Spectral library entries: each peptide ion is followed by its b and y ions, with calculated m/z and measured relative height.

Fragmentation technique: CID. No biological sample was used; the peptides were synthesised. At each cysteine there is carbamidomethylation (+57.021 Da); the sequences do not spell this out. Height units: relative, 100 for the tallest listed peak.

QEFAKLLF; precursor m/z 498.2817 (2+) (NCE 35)
166.086=100 [y1]; 258.108=28 [b2]; 260.678=14 [y4(2+)]; 279.170=41 [y2]; 296.197=7 [y5(2+)]; 359.200=7 [b6(2+)]; 369.731=55 [y6(2+)]; 392.254=31 [y3]; 405.177=21 [b3]; 415.742=34 [b7(2+)]
434.252=62 [y7(2+)]; 476.214=86 [b4]; 520.349=97 [y4]; 591.386=59 [y5]; 604.309=7 [b5]; 717.393=17 [b6]; 738.455=93 [y6]; 830.477=52 [b7]; 867.497=10 [y7]

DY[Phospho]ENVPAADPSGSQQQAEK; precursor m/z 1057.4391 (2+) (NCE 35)
359.064=2 [b2]; 488.106=3 [b3]; 602.149=9 [b4]; 603.310=2 [y5]; 701.218=53 [b5]; 707.334=4 [y14(2+)]; 818.400=1 [y7]; 869.308=2 [b7]; 875.422=3 [y8]; 878.411=2 [y17(2+)]
940.345=11 [b8]; 962.454=2 [y9]; 999.926=1 [y18(2+)]; 1059.506=1 [y10]; 1174.533=20 [y11]; 1245.571=6 [y12]; 1316.608=2 [y13]; 1413.661=100 [y14]; 1512.729=2 [y15]; 1767.686=2 [b16]
1838.723=1 [b17]

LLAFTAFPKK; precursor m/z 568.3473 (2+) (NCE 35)
227.175=26 [b2]; 275.208=3 [y2]; 295.687=2 [y5(2+)]; 298.213=11 [b3]; 372.261=20 [y3]; 419.745=5 [y7(2+)]; 445.281=4 [b4]; 455.263=56 [y8(2+)]; 495.295=3 [b9(2+)]; 511.805=26 [y9(2+)]
519.329=23 [y4]; 546.329=33 [b5]; 590.366=20 [y5]; 617.366=6 [b6]; 691.414=42 [y6]; 764.434=8 [b7]; 838.482=40 [y7]; 861.487=3 [b8]; 909.519=100 [y8]; 989.582=4 [b9]
1022.603=3 [y9]